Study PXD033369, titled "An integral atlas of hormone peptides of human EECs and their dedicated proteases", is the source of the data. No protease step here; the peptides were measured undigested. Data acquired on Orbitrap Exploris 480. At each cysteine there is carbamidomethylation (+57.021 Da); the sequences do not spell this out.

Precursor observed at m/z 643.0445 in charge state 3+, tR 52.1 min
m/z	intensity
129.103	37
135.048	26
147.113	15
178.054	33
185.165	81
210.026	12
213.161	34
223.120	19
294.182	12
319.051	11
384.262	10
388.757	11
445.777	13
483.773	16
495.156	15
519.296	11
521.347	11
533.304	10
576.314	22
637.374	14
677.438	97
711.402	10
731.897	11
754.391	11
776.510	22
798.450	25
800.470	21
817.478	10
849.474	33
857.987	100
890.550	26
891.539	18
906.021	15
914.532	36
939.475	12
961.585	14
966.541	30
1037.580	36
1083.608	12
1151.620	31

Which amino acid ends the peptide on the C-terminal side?
Lysine, K.

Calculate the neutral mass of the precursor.
1926.112 Da, the result of (m/z minus 1.00728) times 3.

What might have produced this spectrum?
VLDAVRGSPAANVGVKVFK
Chance of being right: 0.99

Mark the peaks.
y1	147.113
y2	294.182
y4	521.347
y6	677.438
y7	776.510
y7^2	388.757
y8	890.550
y8^2	445.777
y9	961.585
y13^2	637.374
y16^2	800.470
y17^2	857.987
y18^2	914.532
b2	213.161
b8	798.450
b10	966.541
b10^2	483.773
b11	1037.580
b11^2	519.296
b12	1151.620
b12^2	576.314
b17^2	817.478
y1-H2O	129.103
y17-NH3^2	849.474
y18-NH3^2	906.021
a2	185.165
int(VGVK)	384.262